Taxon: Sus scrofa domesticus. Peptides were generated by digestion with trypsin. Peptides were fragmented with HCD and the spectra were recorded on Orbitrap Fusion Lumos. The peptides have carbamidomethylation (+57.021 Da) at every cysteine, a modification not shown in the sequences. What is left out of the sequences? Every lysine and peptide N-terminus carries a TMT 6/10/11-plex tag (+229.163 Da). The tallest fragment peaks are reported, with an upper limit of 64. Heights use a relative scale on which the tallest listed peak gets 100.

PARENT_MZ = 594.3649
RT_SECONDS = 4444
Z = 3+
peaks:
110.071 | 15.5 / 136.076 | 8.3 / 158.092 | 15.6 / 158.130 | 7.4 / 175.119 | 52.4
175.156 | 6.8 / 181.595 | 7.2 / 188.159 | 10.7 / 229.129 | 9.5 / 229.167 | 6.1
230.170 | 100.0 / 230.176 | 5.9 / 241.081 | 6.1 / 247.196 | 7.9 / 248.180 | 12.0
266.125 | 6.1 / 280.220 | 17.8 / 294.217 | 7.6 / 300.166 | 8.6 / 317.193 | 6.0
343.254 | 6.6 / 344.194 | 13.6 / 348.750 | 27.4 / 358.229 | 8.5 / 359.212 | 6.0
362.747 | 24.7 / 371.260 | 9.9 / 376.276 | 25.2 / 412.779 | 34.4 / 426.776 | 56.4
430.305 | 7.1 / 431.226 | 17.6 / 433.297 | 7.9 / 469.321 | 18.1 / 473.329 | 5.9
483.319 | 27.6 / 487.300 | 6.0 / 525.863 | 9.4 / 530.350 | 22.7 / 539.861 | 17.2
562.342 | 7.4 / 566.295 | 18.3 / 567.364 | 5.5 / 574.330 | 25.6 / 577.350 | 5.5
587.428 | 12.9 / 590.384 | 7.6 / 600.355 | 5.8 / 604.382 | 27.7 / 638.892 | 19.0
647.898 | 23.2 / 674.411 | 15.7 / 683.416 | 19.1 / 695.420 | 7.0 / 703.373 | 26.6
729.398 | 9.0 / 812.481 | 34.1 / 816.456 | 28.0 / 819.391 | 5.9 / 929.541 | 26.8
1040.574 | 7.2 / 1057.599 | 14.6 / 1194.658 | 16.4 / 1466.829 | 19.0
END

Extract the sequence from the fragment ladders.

Precursor (3+) at m/z 594.3649: neutral mass 1780.073 Da.

Start at 19.018 (water plus a proton) and follow the y series from the C-terminus:
y1 175.119: +156.101 = R
y3 317.193: +142.074 = a mass that would fit A + A
y5 487.300: +170.107 = a gap (could be A + V, or G + L/I, in either order)
y6 574.330: +87.030 = S
y7 703.373: +129.043 = E
y8 816.456: +113.083 = L/I
y9 929.541: +113.085 = L/I
y10 1057.599: +128.058 = Q
y11 1194.658: +137.059 = H
From the last y ion to the intact peptide (MH+): 586.42 = K(+229.16) with the terminal +229.16

So far the sequence reads KHQLLES[gap 170.107][gap 142.074]R, with masses in place of the unread parts. Read L as L or I.

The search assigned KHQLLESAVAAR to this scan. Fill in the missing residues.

170.107 = AV (calculated 170.106)
142.074 = AA (calculated 142.074)
Total: 1780.072 Da calculated, 1780.073 Da from the precursor.

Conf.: 99%
Peak annotations: y1+ (175.119); y3+ (317.193); y5+ (487.300); y6+ (574.330); y7+ (703.373); y8+ (816.456); y9+ (929.541); y10+ (1057.599); y11+ (1194.658); b1+ (587.428); b1++ (294.217); b2++ (362.747); b3++ (426.776); b4++ (483.319); b5++ (539.861); b6++ (604.382); b7++ (647.898); b8++ (683.416); y1-NH3+ (158.092); y2-NH3+ (229.129); y3-NH3+ (300.166); y10-NH3+ (1040.574); b7-H2O++ (638.892); b8-H2O++ (674.411); internal HQ (266.125); immonium H (110.071); whole tag (230.170)